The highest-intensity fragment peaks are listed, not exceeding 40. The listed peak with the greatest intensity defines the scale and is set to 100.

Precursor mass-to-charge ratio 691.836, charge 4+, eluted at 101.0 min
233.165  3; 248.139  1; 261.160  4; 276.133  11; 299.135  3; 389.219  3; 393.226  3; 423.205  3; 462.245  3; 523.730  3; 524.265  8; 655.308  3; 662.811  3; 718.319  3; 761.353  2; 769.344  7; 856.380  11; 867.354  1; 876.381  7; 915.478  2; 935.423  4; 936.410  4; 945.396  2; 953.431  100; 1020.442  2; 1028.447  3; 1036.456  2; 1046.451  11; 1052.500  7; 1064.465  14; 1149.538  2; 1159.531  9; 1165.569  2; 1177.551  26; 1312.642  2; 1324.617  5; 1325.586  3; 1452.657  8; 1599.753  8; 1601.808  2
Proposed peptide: SAFRPSDDSTLFQFLVPSNMMFAR 99%
Modified residues: none | Matched intensity: 94% | Cleavages seen: 15 of 23 | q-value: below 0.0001 | From protein: Glycoside hydrolase family 125 protein (SMACR_07631, A0A8S8ZT88) | Position in protein: 308-331 | Organism: Sordaria macrospora | Order not shown by the fragments: S1-R4, P5-D7, S9-T10, F22-R24
Assignments: y8+ (953.431) | b11+ (1177.551) | b10+ (1064.465) | FQ internal (276.133) | b10-H2O+ (1046.451) | y7+ (856.380) | b11-H2O+ (1159.531) | b13+ (1452.657) | y4+ (524.265) | b14+ (1599.753) | y6+ (769.344) | y9+ (1052.500) | b8+ (876.381) | b12+ (1324.617) | y8-NH3+ (936.410) | y8-H2O+ (935.423) | LF internal (261.160) | y5+ (655.308) | LFQ internal (389.219) | y3+ (393.226) | b4+ (462.245) | b12++ (662.811) | FQF internal (423.205) | PSN internal (299.135) | LF-CO internal (233.165) | b10-H2O++ (523.730) | b13-NH3++ (718.319) | b7+ (761.353) | y10+ (1165.569) | y11+ (1312.642) | b9-H2O+ (945.396) | FQ-CO internal (248.139)

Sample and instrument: Sample source (organism): Sordaria macrospora. Conditions of this sample: strain: R19027 (wild type); genotype: wild type; genome: PRJNA391581; material: mycelium; time: 7 days; medium: BMM liquid medium; method: trypsin digestion, pH 8. Proteins were digested with trypsin.